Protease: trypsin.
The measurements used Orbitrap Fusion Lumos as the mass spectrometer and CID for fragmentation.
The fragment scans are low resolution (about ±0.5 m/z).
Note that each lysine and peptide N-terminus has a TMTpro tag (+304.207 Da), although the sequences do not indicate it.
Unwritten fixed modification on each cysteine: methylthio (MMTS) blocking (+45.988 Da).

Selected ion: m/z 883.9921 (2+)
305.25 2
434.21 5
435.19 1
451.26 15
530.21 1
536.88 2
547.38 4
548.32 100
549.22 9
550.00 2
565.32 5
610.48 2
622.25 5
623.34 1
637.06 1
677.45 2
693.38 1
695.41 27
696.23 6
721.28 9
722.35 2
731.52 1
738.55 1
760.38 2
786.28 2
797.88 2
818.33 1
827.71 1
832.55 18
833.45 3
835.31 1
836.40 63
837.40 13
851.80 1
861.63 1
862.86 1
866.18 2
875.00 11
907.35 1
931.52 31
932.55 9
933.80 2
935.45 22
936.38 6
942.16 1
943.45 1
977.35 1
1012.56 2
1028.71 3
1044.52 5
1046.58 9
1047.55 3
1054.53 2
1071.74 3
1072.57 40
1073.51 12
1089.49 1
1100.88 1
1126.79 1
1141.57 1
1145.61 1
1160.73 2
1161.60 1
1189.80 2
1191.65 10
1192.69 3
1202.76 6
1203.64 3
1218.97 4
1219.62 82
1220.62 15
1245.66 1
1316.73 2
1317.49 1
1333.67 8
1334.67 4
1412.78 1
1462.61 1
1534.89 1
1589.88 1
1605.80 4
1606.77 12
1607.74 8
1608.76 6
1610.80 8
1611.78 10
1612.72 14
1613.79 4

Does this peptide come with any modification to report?
Negative.

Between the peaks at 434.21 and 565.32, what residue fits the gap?
gap=131.11; residue=methionine (M); residue mass=131.04

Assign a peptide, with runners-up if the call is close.
EMGVDVHFPK
Confidence in the match: near certain, 99%

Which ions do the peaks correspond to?
434.21 = b1+ | 435.19 = b1+ iso1 | 451.26 = y1+ | 536.88 = b7++ | 547.38 = b2-H2O+ | 548.32 = y2+ | 549.22 = y2+ iso1 | 565.32 = b2+ | 622.25 = b3+ | 623.34 = b3+ iso1 | 677.45 = y3-H2O+ | 695.41 = y3+ | 696.23 = y3+ iso1 | 721.28 = b4+ | 722.35 = b4+ iso1 | 832.55 = y4+ | 833.45 = y4+ iso1 | 836.40 = b5+ | 837.40 = b5+ iso1 | 875.00 = prec-H2O++ | 931.52 = y5+ | 932.55 = y5+ iso1 | 935.45 = b6+ | 936.38 = b6+ iso1 | 1044.52 = a7+ | 1046.58 = y6+ | 1047.55 = y6+ iso1 | 1072.57 = b7+ | 1073.51 = b7+ iso1 | 1191.65 = a8+ | 1202.76 = y8+ | 1203.64 = y8+ iso1 | 1219.62 = b8+ | 1220.62 = b8+ iso1 | 1333.67 = y9+ | 1334.67 = y9+ iso1

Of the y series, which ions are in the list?
y1, y2, y3, y4, y5, y6, y8 and y9.

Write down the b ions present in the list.
b1, b2, b3, b4, b5, b6, b7 and b8.